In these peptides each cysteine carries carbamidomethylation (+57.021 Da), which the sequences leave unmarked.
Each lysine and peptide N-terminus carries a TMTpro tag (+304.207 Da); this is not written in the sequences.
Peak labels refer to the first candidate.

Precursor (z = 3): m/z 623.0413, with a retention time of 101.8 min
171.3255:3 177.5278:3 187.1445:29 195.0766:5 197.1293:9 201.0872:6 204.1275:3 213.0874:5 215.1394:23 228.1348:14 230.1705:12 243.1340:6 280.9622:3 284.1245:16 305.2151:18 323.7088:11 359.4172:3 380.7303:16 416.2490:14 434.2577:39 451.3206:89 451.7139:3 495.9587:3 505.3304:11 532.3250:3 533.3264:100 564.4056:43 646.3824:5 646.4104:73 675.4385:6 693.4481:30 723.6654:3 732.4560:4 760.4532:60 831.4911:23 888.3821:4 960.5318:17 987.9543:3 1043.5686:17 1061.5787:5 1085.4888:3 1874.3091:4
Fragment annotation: 187.14 = internal TI-CO, 197.13 = internal TI-H2O, 201.09 = internal AE, 215.14 = internal TI, 228.13 = internal LN, 243.13 = internal IE, 305.22 = cleaved tag, 434.26 = b1, 451.32 = y1, 505.33 = a2, 533.33 = b2, 564.41 = y2, 646.41 = b3, 675.44 = y3-H2O, 693.45 = y3, 732.46 = a4, 760.45 = b4, 831.49 = b5, 960.53 = b6, 1043.57 = b7-H2O, 1061.58 = b7
Proposed peptides:
  EVLNAETIEIK, confident
Mods: only the fixed ones
Chemical formula: C71[13C]14H145N15[15N]4O26
Matched intensity: 83%
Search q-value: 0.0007
Protein's organism: Rattus norvegicus
Measured neutral mass: 1866.102 Da
Residues whose order the peaks leave open: none

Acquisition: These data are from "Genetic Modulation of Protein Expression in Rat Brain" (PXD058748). This one is from Rattus norvegicus. Digestion: trypsin. Fragmentation: HCD; instrument: Orbitrap Fusion.